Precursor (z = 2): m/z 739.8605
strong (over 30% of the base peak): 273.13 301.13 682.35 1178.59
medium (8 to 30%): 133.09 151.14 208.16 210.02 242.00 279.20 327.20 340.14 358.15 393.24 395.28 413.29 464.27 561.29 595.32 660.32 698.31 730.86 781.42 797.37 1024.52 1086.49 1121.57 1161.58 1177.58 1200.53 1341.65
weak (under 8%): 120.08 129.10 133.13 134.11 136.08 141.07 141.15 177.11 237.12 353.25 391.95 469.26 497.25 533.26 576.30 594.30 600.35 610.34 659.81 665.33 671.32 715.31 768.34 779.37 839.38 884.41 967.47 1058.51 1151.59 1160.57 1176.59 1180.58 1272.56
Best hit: HYGPGWVSMANAGK[Label:2H(4)]
How sure: 0.99
Theoretical neutral mass: 1477.7074 Da
Intensity explained: 73%
Cleavages seen: 12 of 13
Protein: Peptidyl-prolyl cis-trans isomerase B (PPIB, P23284)
Location: 132-145
Precursor neutral mass: 1477.706 Da
What each peak is: 151.14 [y1]; 208.16 [y2]; 279.20 [y3]; 393.24 [y4]; 464.27 [y5]; 595.32 [y6]; 682.35 [y7]; 781.42 [y8]; 1024.52 [y10]; 1121.57 [y11]; 561.29 [y11^2+]; 1178.59 [y12]; 1341.65 [y13]; 671.32 [y13^2+]; 301.13 [b2]; 358.15 [b3]; 698.31 [b6]; 797.37 [b7]; 884.41 [b8]; 1086.49 [b10]; 1200.53 [b11]; 133.13 [y1-18]; 134.11 [y1-17]; 665.33 [y7-17]; 1160.57 [y12-18]; 1161.58 [y12-17]; 340.14 [b3-18]; 779.37 [b7-18]; 273.13 [a2]; 730.86 [precursor-18^2+]; 136.08 [imm Y]

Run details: organism=Homo sapiens. Recorded for this sample: strain: HEK293T; material: cells; extract: FLAG pull-down of PP7-tagged RNA. Digest: trypsin. Precursors were fragmented using HCD; instrument: Orbitrap Fusion.